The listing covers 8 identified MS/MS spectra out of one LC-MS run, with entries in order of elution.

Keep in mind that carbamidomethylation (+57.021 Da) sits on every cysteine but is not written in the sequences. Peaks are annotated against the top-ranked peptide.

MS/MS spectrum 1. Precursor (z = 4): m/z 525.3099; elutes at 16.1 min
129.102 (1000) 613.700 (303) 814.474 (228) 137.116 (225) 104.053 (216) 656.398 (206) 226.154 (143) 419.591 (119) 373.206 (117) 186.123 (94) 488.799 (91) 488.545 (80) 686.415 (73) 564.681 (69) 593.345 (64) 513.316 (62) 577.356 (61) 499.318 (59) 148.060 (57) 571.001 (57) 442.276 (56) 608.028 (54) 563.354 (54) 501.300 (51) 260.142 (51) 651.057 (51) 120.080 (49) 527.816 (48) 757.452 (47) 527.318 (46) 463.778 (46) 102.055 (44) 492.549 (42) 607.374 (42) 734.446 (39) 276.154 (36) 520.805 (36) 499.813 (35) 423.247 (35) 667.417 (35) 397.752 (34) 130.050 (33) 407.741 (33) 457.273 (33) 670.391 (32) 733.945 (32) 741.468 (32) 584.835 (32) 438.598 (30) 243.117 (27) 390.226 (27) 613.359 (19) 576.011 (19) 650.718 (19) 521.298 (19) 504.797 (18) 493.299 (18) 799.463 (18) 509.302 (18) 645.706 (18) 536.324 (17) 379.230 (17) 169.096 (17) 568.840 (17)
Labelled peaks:
148.060 → y(1)+ +E
276.154 → y(2)+ +K
373.206 → y(3)+ +P
501.300 → y(4)+ +K
686.415 → y(6)+ +GK
757.452 → y(7)+ +A
379.230 → y(7)++
814.474 → y(8)+ +G
407.741 → y(8)++
457.273 → y(9)++ +V
571.001 → y(17)+++
613.700 → y(18)+++ +K
656.398 → y(19)+++ +K
492.549 → y(19)++++
260.142 → b(2)+ +MK
536.324 → b(10)++
593.345 → b(11)++ +N
799.463 → b(16)++
576.011 → b(17)+++ +K
651.057 → b(19)+++ +PK
130.050 → y(1)-H2O+
243.117 → b(2)-NH3+
527.318 → b(10)-H2O++
527.816 → b(10)-NH3++
584.835 → b(11)-NH3++
520.805 → prec-H2O++++
102.055 → imm. E
104.053 → imm. M
What it could be: {"MKKVRGTAKANVGAGKKPKE": "99%"}
Mods: none
Organism: Homo sapiens

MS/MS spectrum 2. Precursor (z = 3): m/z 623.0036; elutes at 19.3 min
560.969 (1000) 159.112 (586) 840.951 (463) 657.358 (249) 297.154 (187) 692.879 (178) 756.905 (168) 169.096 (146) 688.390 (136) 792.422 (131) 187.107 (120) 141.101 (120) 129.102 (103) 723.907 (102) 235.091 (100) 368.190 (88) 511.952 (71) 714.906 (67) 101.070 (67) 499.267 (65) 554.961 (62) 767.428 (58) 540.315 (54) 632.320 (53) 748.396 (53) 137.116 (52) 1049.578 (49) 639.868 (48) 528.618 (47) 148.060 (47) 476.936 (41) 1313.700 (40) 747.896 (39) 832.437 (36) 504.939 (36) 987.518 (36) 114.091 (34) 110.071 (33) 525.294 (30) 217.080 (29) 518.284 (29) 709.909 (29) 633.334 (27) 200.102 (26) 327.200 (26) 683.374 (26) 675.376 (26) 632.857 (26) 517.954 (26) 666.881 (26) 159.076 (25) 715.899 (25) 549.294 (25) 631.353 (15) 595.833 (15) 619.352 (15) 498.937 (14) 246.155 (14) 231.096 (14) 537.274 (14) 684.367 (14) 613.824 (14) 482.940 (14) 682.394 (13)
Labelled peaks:
148.060 → y(1)+ +E
235.091 → y(2)+ +S
632.320 → y(6)+
1313.700 → y(12)+
657.358 → y(12)++
692.879 → y(13)++ +A
756.905 → y(14)++ +Q
792.422 → y(15)++ +A
528.618 → y(15)+++
840.951 → y(16)++ +P
560.969 → y(16)+++
187.107 → b(2)+ +SV
217.080 → y(2)-H2O+
684.367 → y(13)-NH3++
747.896 → y(14)-H2O++
748.396 → y(14)-NH3++
832.437 → y(16)-NH3++
169.096 → b(2)-H2O+
633.334 → b(7)-H2O+
159.112 → a(2)+
159.076 → internal AS
200.102 → internal AQ
297.154 → internal PAQ
327.200 → internal PTK
368.190 → internal PAQA
682.394 → internal PKRTQA
101.070 → imm. Q
What it could be: {"SVPAQAPKRTQAPTKASE": "99%"}
Mods: none
Organism: Homo sapiens

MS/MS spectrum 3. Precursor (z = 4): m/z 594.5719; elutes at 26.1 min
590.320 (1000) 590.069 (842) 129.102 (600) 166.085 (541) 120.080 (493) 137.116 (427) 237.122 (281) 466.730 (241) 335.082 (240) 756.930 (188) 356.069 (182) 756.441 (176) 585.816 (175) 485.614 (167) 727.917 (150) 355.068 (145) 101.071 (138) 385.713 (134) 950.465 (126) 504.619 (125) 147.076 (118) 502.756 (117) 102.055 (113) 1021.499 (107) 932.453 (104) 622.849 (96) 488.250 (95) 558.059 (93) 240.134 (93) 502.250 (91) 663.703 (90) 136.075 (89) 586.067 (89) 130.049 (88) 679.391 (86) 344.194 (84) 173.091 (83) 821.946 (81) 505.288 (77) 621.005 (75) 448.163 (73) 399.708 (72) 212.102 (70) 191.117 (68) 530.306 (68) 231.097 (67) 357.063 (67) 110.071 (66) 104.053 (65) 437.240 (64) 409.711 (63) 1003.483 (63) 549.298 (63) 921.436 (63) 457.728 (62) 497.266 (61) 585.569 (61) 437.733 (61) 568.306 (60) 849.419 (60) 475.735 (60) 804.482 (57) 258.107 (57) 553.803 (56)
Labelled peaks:
147.076 → y(2)+ +GA
437.240 → y(8)++
622.849 → y(11)++ +KKD
679.391 → y(12)++ +L
727.917 → y(13)++ +P
485.614 → y(13)+++
504.619 → y(14)+++ +G
821.946 → y(15)++ +M
621.005 → y(17)+++ +AF
663.703 → y(18)+++ +K
921.436 → b(8)+
258.107 → y(3)-H2O+
497.266 → b(4)-H2O+
568.306 → b(5)-H2O+
102.055 → a(1)+
231.097 → a(2)+
590.069 → prec-H2O++++
590.320 → prec-NH3++++
104.053 → imm. M
120.080 → imm. F
What it could be: {"EEKKAFMGPLKKDRIAKEEGA": "90%"}
Mods: none
Organism: Homo sapiens

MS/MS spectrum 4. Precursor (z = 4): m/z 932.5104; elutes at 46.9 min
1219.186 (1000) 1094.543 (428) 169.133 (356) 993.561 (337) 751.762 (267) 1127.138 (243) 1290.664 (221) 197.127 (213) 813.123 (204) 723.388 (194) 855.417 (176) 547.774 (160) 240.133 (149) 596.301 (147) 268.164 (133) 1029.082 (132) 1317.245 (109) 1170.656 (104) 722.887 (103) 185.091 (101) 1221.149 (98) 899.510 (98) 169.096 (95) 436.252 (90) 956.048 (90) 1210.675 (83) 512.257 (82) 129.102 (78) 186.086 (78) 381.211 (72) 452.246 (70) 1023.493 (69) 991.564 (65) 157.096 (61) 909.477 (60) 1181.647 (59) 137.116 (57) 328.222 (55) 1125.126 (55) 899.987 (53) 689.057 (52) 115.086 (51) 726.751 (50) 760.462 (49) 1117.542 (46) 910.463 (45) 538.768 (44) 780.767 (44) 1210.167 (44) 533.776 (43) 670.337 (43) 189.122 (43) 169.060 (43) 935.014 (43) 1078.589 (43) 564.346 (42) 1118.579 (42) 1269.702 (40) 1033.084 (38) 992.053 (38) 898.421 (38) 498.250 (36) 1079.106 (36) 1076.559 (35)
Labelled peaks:
189.122 → y(2)+ +LG
993.561 → y(20)++
1029.082 → y(21)++ +A
1127.138 → y(23)++ +PV
751.762 → y(23)+++
1170.656 → y(24)++ +S
780.767 → y(24)+++
1219.186 → y(25)++ +P
813.123 → y(25)+++
1317.245 → y(27)++ +PV
186.086 → b(2)+ +GQ
855.417 → b(8)+
512.257 → b(10)++ +PA
1094.543 → b(11)+ +A
547.774 → b(11)++
596.301 → b(12)++ +P
1290.664 → b(13)+ +V
1210.167 → y(25)-H2O++
1210.675 → y(25)-NH3++
169.060 → b(2)-NH3+
538.768 → b(11)-H2O++
157.096 → internal PS-CO
169.096 → internal PA
169.133 → internal PV-CO
185.091 → internal PS
197.127 → internal PV
240.133 → internal PAA
268.164 → internal VPA
381.211 → internal PVPS
436.252 → internal PVPAA
452.246 → internal PSPVA
What it could be: {"GQSEEKPVPAAPVPSPVAPAPVPSRRNPPGGKSSLVLG": "90%"}
Mods: none
Organism: Homo sapiens

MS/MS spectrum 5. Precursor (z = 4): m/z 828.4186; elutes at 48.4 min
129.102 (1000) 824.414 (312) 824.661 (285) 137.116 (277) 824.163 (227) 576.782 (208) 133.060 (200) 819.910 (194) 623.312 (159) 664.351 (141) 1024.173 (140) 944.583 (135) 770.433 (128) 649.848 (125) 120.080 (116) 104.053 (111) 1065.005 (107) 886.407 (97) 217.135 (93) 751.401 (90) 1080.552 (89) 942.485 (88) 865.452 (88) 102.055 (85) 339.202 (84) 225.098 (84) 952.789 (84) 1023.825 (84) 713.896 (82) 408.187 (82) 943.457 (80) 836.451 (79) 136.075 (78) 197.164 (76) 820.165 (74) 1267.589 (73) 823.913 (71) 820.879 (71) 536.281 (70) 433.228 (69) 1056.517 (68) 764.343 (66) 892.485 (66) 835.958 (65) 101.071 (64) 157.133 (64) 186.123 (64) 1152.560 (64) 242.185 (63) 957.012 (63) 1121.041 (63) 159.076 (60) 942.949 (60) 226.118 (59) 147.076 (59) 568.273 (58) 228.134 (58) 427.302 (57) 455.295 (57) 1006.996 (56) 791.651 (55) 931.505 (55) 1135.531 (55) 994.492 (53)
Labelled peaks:
133.060 → y(1)+ +N
408.187 → y(4)+ +FGA
536.281 → y(5)+ +K
623.312 → y(6)+ +S
751.401 → y(7)+ +K
865.452 → y(8)+ +N
433.228 → y(8)++
994.492 → y(9)+ +E
1152.560 → y(11)+ +GT
576.782 → y(11)++
1267.589 → y(12)+ +D
764.343 → y(14)++ +EM
820.879 → y(15)++ +I
886.407 → y(16)++ +M
942.949 → y(17)++ +L
1006.996 → y(18)++ +K
1121.041 → y(20)++ +ID
952.789 → y(25)+++
1023.825 → y(27)+++ +NV
242.185 → b(2)+ +KL
455.295 → b(4)+ +NV
942.485 → b(8)+
649.848 → b(11)++ +KID
713.896 → b(12)++ +K
770.433 → b(13)++ +L
835.958 → b(14)++ +M
957.012 → b(16)++ +IE
1135.531 → y(11)-NH3+
568.273 → y(11)-NH3++
339.202 → b(3)-NH3+
427.302 → a(4)+
823.913 → prec-H2O++++
824.163 → prec-NH3++++
159.076 → internal GT
228.134 → internal LN
101.071 → imm. Q
102.055 → imm. E
104.053 → imm. M
120.080 → imm. F
824.414 → prec-NH3++++ isotope
824.661 → prec-NH3++++ 2nd isotope
943.457 → y(17)++ isotope
What it could be: {"KLNVTEQEKIDKLMIEMDGTENKSKFGAN": "99%"}
Mods: none
Organism: Homo sapiens

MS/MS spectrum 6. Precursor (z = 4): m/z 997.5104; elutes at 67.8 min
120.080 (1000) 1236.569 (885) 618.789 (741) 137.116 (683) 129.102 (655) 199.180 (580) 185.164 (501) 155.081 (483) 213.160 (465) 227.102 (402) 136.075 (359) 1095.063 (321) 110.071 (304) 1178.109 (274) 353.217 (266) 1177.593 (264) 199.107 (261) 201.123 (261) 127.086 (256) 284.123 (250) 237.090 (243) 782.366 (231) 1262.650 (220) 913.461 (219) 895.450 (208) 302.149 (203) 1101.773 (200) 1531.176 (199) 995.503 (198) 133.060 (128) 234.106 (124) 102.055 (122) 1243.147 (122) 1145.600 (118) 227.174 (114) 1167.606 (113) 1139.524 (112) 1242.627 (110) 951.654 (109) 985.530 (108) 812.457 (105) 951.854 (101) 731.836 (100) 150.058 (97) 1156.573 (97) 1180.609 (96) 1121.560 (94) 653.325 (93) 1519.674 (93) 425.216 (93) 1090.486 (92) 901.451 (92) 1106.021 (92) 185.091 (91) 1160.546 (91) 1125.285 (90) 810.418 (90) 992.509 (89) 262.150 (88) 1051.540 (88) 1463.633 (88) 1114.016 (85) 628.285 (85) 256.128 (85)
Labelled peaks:
262.150 → y(2)+ +SR
425.216 → y(3)+ +Y
653.325 → y(5)+ +DL
782.366 → y(6)+ +E
895.450 → y(7)+ +L
1139.524 → y(9)+ +ED
1236.569 → y(10)+ +P
618.789 → y(10)++
731.836 → y(12)++ +PE
1519.674 → y(13)+ +G
913.461 → b(8)+
992.509 → b(9)-H2O+
201.123 → a(2)+
284.123 → internal GPE
102.055 → imm. E
120.080 → imm. F
136.075 → imm. Y
What it could be: {"VEKAQDEIPALSVSRPQTGLSFLGPEPEDLEDLYSR picked at isotope +1": "85%", "VEKAQDEIPALSVSRPQ(deam)TGLSFLGPEPEDLEDLYSR": "5%"}
Mods: none
Organism: Homo sapiens

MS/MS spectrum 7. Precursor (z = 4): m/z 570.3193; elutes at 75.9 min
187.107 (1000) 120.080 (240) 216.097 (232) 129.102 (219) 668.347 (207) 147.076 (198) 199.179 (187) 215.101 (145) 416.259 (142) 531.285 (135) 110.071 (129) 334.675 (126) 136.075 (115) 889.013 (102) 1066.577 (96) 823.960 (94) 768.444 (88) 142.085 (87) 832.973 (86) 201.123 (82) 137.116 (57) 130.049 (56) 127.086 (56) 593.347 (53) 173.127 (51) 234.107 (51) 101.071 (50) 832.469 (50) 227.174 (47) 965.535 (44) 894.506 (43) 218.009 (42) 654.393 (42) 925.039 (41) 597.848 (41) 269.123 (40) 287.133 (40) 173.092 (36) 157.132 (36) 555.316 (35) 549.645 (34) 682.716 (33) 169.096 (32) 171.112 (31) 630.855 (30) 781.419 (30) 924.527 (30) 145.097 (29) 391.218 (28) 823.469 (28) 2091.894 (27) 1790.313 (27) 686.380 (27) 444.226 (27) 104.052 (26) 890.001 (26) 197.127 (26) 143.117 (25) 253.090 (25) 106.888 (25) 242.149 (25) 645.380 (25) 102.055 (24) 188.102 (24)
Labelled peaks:
416.259 → y(4)+
531.285 → y(5)+ +D
668.347 → y(6)+ +H
334.675 → y(6)++
781.419 → y(7)+ +I
391.218 → y(7)++
894.506 → y(8)+ +L
965.535 → y(9)+ +A
597.848 → y(11)++ +KT
654.393 → y(12)++ +L
768.444 → y(14)++ +EV
832.469 → y(15)++ +Q
555.316 → y(15)+++
889.013 → y(16)++ +L
924.527 → y(17)++ +A
215.101 → b(2)+ +DV
645.380 → y(12)-H2O++
823.469 → y(15)-H2O++
823.960 → y(15)-NH3++
187.107 → a(2)+
143.117 → internal GL-CO
145.097 → internal TA-CO
171.112 → internal GL
173.092 → internal TA
188.102 → internal NT-CO
199.179 → internal LI-CO
216.097 → internal NT
227.174 → internal LI
242.149 → internal LQ
253.090 → internal HD
269.123 → internal NTA-H2O
287.133 → internal NTA
101.071 → imm. Q
102.055 → imm. E
110.071 → imm. H
832.973 → y(15)++ isotope
What it could be: {"DVNTALQEVLKTALIHDGLAR picked at isotope +1": "90%"}
Mods: none
Organism: Homo sapiens

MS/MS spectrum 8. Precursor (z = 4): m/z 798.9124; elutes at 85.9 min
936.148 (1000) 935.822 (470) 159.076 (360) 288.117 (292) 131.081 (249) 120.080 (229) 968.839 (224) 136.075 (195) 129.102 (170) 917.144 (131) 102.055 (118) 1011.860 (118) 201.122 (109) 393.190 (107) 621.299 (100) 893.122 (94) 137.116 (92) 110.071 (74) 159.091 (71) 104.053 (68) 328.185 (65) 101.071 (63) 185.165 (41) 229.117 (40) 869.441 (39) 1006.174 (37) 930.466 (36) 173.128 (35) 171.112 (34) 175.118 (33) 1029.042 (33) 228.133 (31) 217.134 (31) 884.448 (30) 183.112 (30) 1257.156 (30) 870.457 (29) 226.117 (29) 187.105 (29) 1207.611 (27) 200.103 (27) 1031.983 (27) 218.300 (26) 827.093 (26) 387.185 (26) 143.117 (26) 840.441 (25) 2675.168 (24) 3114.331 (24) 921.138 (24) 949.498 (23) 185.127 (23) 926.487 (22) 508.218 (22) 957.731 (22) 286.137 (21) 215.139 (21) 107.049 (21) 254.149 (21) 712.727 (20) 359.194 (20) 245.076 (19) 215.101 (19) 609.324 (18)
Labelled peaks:
175.118 → y(1)+ +R
393.190 → y(3)+ +SM
508.218 → y(4)+ +D
621.299 → y(5)+ +L
869.441 → y(22)+++
893.122 → y(23)+++ +A
935.822 → y(25)+++ +GA
968.839 → y(26)+++ +V
1011.860 → y(27)+++ +E
159.076 → b(2)+ +SA
288.117 → b(3)+ +E
387.185 → b(4)+ +V
131.081 → a(2)+
359.194 → a(4)+
200.103 → internal GAA
228.133 → internal VGA
286.137 → internal EVG
101.071 → imm. Q
102.055 → imm. E
104.053 → imm. M
936.148 → y(25)+++ isotope
What it could be: {"SAEVGAAETTLTELRRTVQSLEIDLDSMR picked at isotope +1": "90%"}
Mods: none
Organism: Homo sapiens

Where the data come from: The specimen is from Homo sapiens. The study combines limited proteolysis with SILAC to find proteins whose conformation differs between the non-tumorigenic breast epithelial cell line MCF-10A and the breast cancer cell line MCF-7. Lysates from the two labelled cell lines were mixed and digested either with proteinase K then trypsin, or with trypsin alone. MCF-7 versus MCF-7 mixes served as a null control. Conditions of this sample: material: cell lysate; method: SILAC, Q Exactive; silac pair: MCF-10A vs MCF-7. Fragment ions were generated by HCD.